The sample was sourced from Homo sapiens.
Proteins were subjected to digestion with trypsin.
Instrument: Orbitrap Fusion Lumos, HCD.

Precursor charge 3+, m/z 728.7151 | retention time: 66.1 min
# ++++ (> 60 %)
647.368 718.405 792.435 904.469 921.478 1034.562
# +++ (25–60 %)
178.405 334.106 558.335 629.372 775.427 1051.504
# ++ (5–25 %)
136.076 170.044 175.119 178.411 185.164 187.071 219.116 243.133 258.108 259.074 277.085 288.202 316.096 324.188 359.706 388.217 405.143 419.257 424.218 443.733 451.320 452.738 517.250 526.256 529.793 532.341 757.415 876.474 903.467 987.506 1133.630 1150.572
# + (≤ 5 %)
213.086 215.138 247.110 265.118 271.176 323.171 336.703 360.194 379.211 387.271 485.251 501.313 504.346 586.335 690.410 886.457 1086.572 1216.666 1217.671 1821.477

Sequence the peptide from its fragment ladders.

The precursor, m/z 728.7151 with charge state 3+, has neutral mass 2183.123 Da.

y series | from C-terminus | start H2O + H+ (19.018):
y1 175.119: +156.101 = R
y2 288.202: +113.083 = L/I
y3 387.271: +99.069 = V
y4 501.313: +114.042 = N
y5 558.335: +57.022 = G
y6 629.372: +71.037 = A
y7 792.435: +163.063 = Y
y8 921.478: +129.043 = E
y9 1034.562: +113.084 = L/I
y10 1133.630: +99.068 = V
From: last y ion; to: whole peptide (MH+); difference: 1050.50 = an unread stretch

b fragments, read from the N-terminus, starting with one proton (1.007):
b1 419.257: +418.250 = N with the terminal +304.21
b2 532.341: +113.084 = L/I
b3 647.368: +115.027 = D
b4 718.405: +71.037 = A
b5 775.427: +57.022 = G
b6 904.469: +129.042 = E
b7 1051.504: +147.035 = M(+15.99)
b8 1150.572: +99.068 = V

It matches [+304.2071]-NIDAGEM[+15.9949]VIEYAGNVIR, which is 2183.122 Da by calculation. Telling L from I takes more than these masses.

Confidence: near certain
Interpreted peaks: y1 175.119 | y2 288.202 | y3 387.271 | y4 501.313 | y5 558.335 | y6 629.372 | y7 792.435 | y8 921.478 | y9 1034.562 | y10 1133.630 | b1 419.257 | b2 532.341 | b3 647.368 | b4 718.405 | b5 775.427 | b6 904.469 | b7 1051.504 | b8 1150.572 | y2-NH3 271.176 | y8-H2O 903.467 | y11-CH4SO 1216.666 | b5-H2O 757.415 | b6-H2O 886.457 | b7-CH4SO 987.506 | b8-CH4SO 1086.572 | a2 504.346 | a4 690.410 | a6 876.474 | DA internal 187.071 | IE-CO internal 215.138 | M[+15.9949]V-CO internal 219.116 | IE internal 243.133 | M[+15.9949]V internal 247.110 | AGE internal 258.108 | EM[+15.9949]-H2O internal 259.074 | EM[+15.9949] internal 277.085 | GEM[+15.9949]-H2O internal 316.096 | GEM[+15.9949] internal 334.106 | M[+15.9949]VI internal 360.194 | AGEM[+15.9949] internal 405.143 | imm. Y 136.076 | y11-CH4SO M+1 1217.671